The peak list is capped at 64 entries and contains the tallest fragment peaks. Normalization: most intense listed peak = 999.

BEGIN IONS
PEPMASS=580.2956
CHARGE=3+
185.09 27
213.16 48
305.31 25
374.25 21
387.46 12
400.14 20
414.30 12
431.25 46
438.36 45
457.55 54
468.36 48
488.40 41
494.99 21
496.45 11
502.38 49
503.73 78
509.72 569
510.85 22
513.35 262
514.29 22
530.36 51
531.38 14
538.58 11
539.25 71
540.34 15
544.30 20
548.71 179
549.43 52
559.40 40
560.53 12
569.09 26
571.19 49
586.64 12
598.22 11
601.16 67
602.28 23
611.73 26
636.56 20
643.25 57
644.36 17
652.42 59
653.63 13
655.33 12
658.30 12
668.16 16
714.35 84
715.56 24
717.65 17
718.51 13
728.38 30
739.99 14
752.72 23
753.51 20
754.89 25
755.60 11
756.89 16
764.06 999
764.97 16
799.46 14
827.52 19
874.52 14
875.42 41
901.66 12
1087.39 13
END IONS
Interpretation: LVPGFEAPEM[Oxidation]LAYSAK (prob. 99%)
Modifications: oxidation on M10
Calculated mass: 1737.8648 Da
Explained intensity: 53%
Backbone bonds with an ion: 8 of 15
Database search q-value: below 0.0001
Order taken from the database: L1-V2, P3-E6, P8-E9, S14-K16
Ions assigned: y14²⁺ (764.06), y9²⁺ (513.35), y10²⁺ (548.71), b7 (714.35), y5 (539.25), y6 (652.42), b6 (643.25), y4 (468.36), b2 (213.16), a2 (185.09), y14-H2O²⁺ (754.89), y3 (305.31), b10²⁺ (544.30), y7²⁺ (400.14), b6 13C (644.36), y5 13C (540.34)

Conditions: Species in the dataset: Bathymodiolus thermophilus and Bathymodiolus azoricus. The sample: material: gill tissue. Protein cleavage by trypsin. Low-resolution MS/MS; allow 0.5 m/z on fragment masses.